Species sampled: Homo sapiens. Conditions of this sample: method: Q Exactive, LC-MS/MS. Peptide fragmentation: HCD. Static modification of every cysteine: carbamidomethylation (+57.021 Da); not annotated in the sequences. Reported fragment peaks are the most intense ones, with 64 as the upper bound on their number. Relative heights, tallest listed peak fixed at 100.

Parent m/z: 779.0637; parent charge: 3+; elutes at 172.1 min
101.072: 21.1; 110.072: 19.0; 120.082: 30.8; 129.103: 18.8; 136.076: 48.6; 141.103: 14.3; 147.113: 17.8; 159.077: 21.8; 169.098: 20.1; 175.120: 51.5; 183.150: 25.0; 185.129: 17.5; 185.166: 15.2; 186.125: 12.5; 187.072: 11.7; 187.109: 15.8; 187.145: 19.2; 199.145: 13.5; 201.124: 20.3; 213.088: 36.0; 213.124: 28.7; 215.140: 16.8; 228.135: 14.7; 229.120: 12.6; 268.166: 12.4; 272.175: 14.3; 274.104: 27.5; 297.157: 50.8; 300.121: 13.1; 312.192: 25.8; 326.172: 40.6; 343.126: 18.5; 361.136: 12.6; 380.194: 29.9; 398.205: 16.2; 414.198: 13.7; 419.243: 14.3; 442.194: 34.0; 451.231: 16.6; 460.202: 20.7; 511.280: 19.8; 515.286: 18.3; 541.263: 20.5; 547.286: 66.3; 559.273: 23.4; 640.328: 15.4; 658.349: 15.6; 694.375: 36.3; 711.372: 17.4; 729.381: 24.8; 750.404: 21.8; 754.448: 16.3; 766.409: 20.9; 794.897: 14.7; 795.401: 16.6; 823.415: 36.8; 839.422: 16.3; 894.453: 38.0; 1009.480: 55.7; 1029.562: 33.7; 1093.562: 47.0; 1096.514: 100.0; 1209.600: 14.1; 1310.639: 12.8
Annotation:
  175.120 y1
  419.243 y3
  694.375 y5
  823.415 y6
  894.453 y7
  1009.480 y8
  1096.514 y9
  1209.600 y10
  1310.639 y11
  839.422 y15 2+
  159.077 b2
  274.104 b3
  361.136 b4
  460.202 b5
  559.273 b6
  658.349 b7
  729.381 b8
  794.897 y14-H2O 2+
  343.126 b4-H2O
  442.194 b5-H2O
  541.263 b6-H2O
  640.328 b7-H2O
  711.372 b8-H2O
  141.103 internal AP-CO
  169.098 internal AP
  187.072 internal N[Deamidated]A
  187.109 internal SV
  187.145 internal TL-CO
  199.145 internal VV
  201.124 internal LS
  215.140 internal TL
  268.166 internal VAP
  297.157 internal PAQ
  398.205 internal PAQT
  101.072 immonium Q
  120.082 immonium F
  795.401 y14-H2O 2+ M+1
Candidates:
* TGDSVVVAPAQTLSN[Deamidated]AEFQMLR (0.99)
Mods: deamidation on N15 | Calculated mass: 2334.1526 Da | Mass error: +7.1 ppm | Explained intensity: 58% | Bond coverage: 16 of 21 | Precursor neutral mass: 2334.169 Da | Residues whose order the peaks leave open: T1-G2, P9-Q11, F18-Q19, M20-L21